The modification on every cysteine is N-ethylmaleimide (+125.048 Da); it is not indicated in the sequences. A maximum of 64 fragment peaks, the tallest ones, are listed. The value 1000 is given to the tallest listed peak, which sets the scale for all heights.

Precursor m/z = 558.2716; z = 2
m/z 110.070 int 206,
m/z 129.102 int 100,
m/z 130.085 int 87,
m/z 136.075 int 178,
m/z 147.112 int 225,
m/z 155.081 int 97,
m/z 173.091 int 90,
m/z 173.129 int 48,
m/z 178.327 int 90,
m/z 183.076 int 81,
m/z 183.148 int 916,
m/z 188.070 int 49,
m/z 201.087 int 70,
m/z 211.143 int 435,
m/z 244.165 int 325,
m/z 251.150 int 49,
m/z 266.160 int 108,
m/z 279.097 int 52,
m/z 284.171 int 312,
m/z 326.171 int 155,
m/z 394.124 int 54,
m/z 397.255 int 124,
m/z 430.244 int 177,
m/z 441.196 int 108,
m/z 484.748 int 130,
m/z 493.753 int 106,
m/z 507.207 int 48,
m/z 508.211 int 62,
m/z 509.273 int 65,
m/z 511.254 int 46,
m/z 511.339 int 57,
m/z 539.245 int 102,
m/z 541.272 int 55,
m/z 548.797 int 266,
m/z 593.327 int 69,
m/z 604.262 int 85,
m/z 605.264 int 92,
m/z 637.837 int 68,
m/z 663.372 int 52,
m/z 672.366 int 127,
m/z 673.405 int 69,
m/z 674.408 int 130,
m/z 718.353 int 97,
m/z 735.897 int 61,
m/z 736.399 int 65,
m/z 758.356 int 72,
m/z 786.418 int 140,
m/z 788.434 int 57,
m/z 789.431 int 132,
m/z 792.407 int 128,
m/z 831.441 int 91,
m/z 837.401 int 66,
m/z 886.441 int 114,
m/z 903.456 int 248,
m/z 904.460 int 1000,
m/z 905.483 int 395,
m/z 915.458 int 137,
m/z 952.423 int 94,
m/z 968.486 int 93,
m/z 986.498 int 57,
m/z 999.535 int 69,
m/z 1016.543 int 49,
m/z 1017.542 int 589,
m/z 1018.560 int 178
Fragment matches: 147.112: y1 | 244.165: y2 | 430.244: y3 | 672.366: y5 | 786.418: y6 | 915.458: y7 | 986.498: y8 | 493.753: y8++ | 201.087: b2 | 129.102: y1-H2O | 130.085: y1-NH3 | 541.272: y4-H2O | 968.486: y8-H2O | 484.748: y8-H2O++ | 183.076: b2-H2O | 539.245: b5-H2O | 952.423: b8-NH3 | 173.091: a2
Proposed sequence: EAENIEWPK, 99%
Modified residues: none | Monoisotopic mass: 1114.5295 Da | Explained intensity: 23% | Bond coverage: 7 of 8 | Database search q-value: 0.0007 | Order not shown by the fragments: I5-E6

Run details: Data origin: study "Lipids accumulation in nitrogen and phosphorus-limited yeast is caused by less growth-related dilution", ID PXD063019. The study covers Yarrowia lipolytica and Rhodotorula toruloides. The sample: strain: IFO0880; material: cells; method: label-free data-dependent acquisition, Orbitrap Fusion Lumos. The sample was digested using trypsin. Precursors were fragmented using HCD.